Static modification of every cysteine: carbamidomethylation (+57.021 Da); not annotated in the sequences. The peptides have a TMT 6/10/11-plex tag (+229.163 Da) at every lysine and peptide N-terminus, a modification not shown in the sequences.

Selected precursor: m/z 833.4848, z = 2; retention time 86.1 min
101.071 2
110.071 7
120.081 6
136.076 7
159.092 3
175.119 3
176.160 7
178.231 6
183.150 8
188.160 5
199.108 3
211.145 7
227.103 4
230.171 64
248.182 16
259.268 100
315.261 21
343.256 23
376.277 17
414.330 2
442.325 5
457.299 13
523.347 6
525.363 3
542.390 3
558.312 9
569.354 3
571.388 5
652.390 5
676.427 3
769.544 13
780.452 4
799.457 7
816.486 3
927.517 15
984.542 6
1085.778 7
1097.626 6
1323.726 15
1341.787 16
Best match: IPELGFQEFK
Chance of being right: 99%
Mass error: +0.4 ppm | Bonds covered: 8 of 9 | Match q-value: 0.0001 | Protein match: N-acetyldiaminopimelate deacetylase (ykuR, O34916) | Species: Bacillus subtilis | Order not fixed by the main ion series: P2-E3
Peak identities:
  101.071 immonium Q
  120.081 immonium F
  230.171 tag ion
  315.261 a1
  343.256 b1
  376.277 y1
  523.347 y2
  569.354 b3
  652.390 y3
  780.452 y4
  927.517 y5
  984.542 y6
  1097.626 y7
  1323.726 y9

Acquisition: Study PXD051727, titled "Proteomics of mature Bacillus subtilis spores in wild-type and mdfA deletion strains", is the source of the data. Sample species: Bacillus subtilis PY79. Spores lysed in 8 M urea, reduced with TCEP, alkylated with chloroacetamide, digested with LysC and trypsin, C18 desalted, TMT10plex labelled, high-pH reversed-phase fractionated into 8 fractions; nano-UPLC C18 with Orbitrap Fusion Lumos HCD data-dependent acquisition. Sample conditions: strain: PY79; material: mature spores; extract: high pH reversed-phase peptide fraction; fraction: 6. Protease used: trypsin.